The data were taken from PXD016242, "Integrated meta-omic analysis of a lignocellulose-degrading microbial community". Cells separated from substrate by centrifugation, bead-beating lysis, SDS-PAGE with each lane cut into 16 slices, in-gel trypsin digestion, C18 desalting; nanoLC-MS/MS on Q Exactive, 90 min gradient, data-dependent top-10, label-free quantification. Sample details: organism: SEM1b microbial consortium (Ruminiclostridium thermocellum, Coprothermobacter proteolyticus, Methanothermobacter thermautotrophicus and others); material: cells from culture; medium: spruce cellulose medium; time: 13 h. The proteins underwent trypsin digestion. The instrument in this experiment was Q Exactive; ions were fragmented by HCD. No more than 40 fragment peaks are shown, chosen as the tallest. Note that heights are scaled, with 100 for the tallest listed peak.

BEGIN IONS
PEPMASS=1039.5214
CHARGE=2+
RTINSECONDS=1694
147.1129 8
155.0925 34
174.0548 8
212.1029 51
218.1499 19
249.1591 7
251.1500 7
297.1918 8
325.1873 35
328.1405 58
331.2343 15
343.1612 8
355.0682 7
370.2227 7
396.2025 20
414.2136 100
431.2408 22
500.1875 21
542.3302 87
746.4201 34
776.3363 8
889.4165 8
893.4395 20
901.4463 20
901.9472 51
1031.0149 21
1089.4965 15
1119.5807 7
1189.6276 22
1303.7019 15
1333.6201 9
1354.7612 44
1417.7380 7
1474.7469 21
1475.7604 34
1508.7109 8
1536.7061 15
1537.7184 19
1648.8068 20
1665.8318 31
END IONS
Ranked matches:
1. YLHW(kyn)GDLAEKDGFPNIAK [90%]
PTMs: oxidation to kynurenine on W4
Formula: C96H140N24O28
Calculated monoisotopic mass: 2077.0269 Da
Share of listed intensity explained: 69%
Bond coverage: 12 of 17
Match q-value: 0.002
Organism: Acetivibrio thermocellus
Ion assignments: 147.1129 y1, 212.1029 int. PN, 218.1499 y2, 249.1591 a2, 251.1500 int. LH, 325.1873 int. PNI, 328.1405 int. HW(kyn), 331.2343 y3, 396.2025 b3-18, 414.2136 b3, 500.1875 int. HW(kyn)GD, 542.3302 y5, 746.4201 y7, 776.3363 b6, 889.4165 b7, 901.4463 y16^2, 1031.0149 parent-17^2, 1089.4965 b9, 1189.6276 y11, 1417.7380 y13, 1474.7469 y14, 1475.7604 y14 13C, 1508.7109 a13, 1536.7061 b13, 1537.7184 b13 13C